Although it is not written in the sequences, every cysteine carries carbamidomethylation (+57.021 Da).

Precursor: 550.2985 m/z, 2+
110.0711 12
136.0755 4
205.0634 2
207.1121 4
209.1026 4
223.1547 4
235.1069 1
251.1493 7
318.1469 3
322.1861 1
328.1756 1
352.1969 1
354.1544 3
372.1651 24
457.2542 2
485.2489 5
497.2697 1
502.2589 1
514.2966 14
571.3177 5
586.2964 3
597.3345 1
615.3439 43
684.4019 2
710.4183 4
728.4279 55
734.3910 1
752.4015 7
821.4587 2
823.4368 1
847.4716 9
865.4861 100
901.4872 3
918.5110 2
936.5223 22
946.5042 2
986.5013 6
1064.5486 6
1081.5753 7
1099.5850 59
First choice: YAHLTPREL, probability 99%
Mods: none
Chemical formula: C50H78N14O14
Precursor error: +0.2 ppm
Matched intensity: 89%
Backbone bonds with an ion: 5 of 8
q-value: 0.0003
Neutral mass: 1098.582 Da
Annotation: {"865.4861": "y7", "1099.5850": "precursor", "728.4279": "y6", "615.3439": "y5", "372.1651": "b3", "936.5223": "y8", "514.2966": "y4", "110.0711": "immonium H", "847.4716": "y7-18", "251.1493": "internal-HL", "485.2489": "b4", "223.1547": "internal-HL-28", "136.0755": "immonium Y", "207.1121": "a2", "209.1026": "internal-AH", "710.4183": "y6-18", "354.1544": "b3-18", "586.2964": "b5", "457.2542": "a4", "918.5110": "y8-18", "322.1861": "internal-AHL", "497.2697": "y4-17", "235.1069": "b2", "597.3345": "y5-18", "352.1969": "internal-HLT"}

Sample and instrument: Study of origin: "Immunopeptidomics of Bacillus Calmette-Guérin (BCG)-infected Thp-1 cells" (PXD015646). The sample: organism: Homo sapiens infected with Mycobacterium bovis BCG; strain: THP-1; material: macrophage-like cells (PMA-differentiated); treatment: infection with BCG-GFP; extract: HLA class I-bound peptides (W6/32 immunoprecipitation); fraction: pooled odd HPLC fractions. Note that the peptides were measured with no protease digestion. Note that the instrument was Orbitrap Fusion Lumos.